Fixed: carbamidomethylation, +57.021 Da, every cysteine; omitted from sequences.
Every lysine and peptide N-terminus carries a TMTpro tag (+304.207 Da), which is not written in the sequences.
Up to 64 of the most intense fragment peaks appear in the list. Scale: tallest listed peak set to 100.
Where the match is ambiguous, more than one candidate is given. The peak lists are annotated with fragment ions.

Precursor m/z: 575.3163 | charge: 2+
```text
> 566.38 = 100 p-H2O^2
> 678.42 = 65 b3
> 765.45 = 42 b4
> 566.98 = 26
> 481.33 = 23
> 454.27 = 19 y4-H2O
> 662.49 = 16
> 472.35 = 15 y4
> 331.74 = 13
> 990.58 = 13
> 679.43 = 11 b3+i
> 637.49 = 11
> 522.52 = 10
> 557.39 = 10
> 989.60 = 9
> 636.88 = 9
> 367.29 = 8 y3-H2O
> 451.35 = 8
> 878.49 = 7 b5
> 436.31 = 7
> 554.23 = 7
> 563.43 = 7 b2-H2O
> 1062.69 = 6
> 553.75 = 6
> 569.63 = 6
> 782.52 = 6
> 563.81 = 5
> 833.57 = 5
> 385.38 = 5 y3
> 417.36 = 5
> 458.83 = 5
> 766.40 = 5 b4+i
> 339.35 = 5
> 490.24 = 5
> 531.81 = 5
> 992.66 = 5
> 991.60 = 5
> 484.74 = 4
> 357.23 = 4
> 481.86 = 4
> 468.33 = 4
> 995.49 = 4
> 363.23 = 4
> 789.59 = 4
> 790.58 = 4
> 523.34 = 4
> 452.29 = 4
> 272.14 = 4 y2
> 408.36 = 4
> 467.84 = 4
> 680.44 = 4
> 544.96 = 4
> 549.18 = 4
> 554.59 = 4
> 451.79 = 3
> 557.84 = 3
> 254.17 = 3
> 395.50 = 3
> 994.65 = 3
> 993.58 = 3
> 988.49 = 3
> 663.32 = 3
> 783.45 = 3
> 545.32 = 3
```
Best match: EM[+15.9949]PSLPR (confidence 75%)
Precursor neutral mass: 1148.618 Da

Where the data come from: The sample under study is from Homo sapiens. Experimental condition: material: cultured cells; extract: OOPS interface (RNA-bound proteins); mixed conditions: mesothelioma patient-derived cell lines 7T, 8T, 13T and healthy primary control cells. The proteins had been digested by trypsin. Instrument: Orbitrap Fusion Lumos; fragmentation: CID. Fragment masses are of low resolution, good to about 0.5 m/z.